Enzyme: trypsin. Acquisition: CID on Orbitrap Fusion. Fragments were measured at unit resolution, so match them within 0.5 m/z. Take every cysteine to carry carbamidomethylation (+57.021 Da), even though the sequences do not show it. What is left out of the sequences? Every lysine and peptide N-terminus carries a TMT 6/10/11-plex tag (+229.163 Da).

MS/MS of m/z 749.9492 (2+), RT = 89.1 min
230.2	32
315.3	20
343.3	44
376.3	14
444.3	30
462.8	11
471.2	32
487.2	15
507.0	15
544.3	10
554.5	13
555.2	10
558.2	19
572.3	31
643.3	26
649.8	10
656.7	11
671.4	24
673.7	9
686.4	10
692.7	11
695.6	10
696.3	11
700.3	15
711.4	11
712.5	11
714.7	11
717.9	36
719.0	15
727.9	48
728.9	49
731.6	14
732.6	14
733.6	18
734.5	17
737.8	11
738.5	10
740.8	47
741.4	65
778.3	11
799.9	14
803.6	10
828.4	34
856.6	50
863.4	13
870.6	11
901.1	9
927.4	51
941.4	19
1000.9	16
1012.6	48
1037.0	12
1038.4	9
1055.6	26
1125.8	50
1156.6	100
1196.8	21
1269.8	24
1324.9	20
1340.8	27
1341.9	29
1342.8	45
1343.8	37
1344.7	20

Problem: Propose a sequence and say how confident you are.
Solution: LTQAGQLALAQR
Certainty: high

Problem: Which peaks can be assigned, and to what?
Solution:
* 1156.6 = y11
* 741.4 = precursor-H2O++
* 927.4 = y9
* 856.6 = y8
* 1125.8 = b9
* 1012.6 = b8
* 343.3 = b1
* 828.4 = b6
* 572.3 = b3
* 444.3 = b2
* 643.3 = b4
* 1055.6 = y10
* 671.4 = y6
* 1196.8 = b10
* 315.3 = a1
* 1324.9 = b11
* 941.4 = b7
* 558.2 = y5
* 487.2 = y4
* 700.3 = b5
* 544.3 = a3

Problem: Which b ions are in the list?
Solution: b1, b2, b3, b4, b5, b6, b7, b8, b9, b10 and b11.

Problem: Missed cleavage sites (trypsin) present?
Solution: Count: 0.

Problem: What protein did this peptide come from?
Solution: Nucleoprotein TPR (PAPYR_4421, A0ABQ8UKC9), residues 1296 to 1307.

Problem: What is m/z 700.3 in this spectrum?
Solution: The ion observed at m/z 700.3 is b5. It represents the first 5 residues (LTQAG), charge 1+.